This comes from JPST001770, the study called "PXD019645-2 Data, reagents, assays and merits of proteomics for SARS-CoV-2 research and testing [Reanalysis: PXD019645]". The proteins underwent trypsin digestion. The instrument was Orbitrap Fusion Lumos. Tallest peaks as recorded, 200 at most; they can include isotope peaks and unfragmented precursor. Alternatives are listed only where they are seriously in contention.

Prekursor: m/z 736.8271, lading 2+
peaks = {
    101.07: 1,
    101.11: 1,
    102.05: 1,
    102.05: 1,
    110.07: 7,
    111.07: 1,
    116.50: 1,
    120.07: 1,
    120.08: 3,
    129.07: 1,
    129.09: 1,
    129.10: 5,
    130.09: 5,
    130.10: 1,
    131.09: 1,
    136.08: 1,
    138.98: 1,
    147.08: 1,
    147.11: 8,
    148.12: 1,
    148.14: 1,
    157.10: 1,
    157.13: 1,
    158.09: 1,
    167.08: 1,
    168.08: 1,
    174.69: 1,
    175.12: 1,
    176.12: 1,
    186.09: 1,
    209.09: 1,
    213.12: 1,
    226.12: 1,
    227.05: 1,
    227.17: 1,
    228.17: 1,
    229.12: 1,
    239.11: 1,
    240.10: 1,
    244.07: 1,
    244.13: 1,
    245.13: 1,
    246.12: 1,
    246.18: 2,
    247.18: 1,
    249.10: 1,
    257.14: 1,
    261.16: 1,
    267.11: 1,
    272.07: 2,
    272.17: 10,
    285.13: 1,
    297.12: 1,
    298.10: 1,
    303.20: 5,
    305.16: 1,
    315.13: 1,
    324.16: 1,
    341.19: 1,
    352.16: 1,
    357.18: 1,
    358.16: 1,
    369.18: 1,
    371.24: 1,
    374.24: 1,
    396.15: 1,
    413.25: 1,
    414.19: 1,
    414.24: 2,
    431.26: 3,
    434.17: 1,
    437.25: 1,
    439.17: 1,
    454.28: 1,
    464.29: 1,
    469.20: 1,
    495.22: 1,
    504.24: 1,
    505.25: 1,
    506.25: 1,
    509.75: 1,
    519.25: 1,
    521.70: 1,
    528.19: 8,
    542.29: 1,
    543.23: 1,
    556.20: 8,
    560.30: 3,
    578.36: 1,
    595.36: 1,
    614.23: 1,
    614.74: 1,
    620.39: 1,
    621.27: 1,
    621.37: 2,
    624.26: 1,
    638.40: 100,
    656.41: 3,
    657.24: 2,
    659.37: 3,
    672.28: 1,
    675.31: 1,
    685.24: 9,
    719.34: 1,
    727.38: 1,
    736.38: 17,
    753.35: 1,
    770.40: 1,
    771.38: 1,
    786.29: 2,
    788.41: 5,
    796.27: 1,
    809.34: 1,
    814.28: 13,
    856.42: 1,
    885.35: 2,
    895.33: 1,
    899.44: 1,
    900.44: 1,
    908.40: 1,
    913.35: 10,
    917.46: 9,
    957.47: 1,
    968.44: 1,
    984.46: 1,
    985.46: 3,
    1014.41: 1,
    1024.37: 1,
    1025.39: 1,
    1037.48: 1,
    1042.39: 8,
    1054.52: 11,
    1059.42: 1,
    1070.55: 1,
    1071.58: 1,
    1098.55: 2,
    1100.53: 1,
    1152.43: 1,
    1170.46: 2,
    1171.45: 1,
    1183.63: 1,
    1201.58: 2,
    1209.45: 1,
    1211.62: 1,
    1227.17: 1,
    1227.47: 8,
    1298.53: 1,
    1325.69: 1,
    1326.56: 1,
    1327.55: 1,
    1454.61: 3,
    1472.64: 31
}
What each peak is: 147.11 y1+, 246.18 y2+, 303.20 y3+, 431.26 y4+, 560.30 y5+, 659.37 y6+, 788.41 y7+, 917.46 y8+, 1054.52 y9+, 1201.58 y10+, 272.07 b2+, 556.20 b4+, 685.24 b5+, 814.28 b6+, 913.35 b7+, 1042.39 b8+, 521.70 b8++, 1227.47 b10+, 129.10 y1-H2O+, 130.09 y1-NH3+, 228.17 y2-H2O+, 413.25 y4-H2O+, 414.24 y4-NH3+, 542.29 y5-H2O+, 770.40 y7-H2O+, 899.44 y8-H2O+, 900.44 y8-NH3+, 1037.48 y9-NH3+, 519.25 y9-NH3++, 796.27 b6-H2O+, 895.33 b7-H2O+, 1024.37 b8-H2O+, 1152.43 b9-H2O+, 1209.45 b10-H2O+, 244.07 a2+, 657.24 a5+, 786.29 a6+, 885.35 a7+, 1472.64 precursor+, 157.10 int GV, 158.09 int QG-CO, 186.09 int QG, 229.12 int EV, 239.11 int HE-CO, 249.10 int HE-H2O, 257.14 int FH-CO, 267.11 int HE, 285.13 int FH, 297.12 int EQG-H2O, 315.13 int EQG, 357.18 int VEQ, 358.16 int EEV, 396.15 int HEE, 495.22 int HEEV, 101.07 immonium Q, 101.11 immonium K, 102.05 immonium E, 110.07 immonium H, 120.08 immonium F, 111.07 immonium H M+1, 130.10 y1-H2O+ M+1, 131.09 y1-NH3+ M+1, 148.12 y1+ M+1, 247.18 y2+ M+1
Call: (pyro)-QC(cam)FHEEVEQGVK (0.99)
Modified residues: cyclisation to pyroglutamate on the N-terminus and carbamidomethylation on C2
Molecular formula: C63H93N17O22S
Mass error: -0.4 ppm
Intensity explained: 50%
Order not shown by the fragments: Q1-C2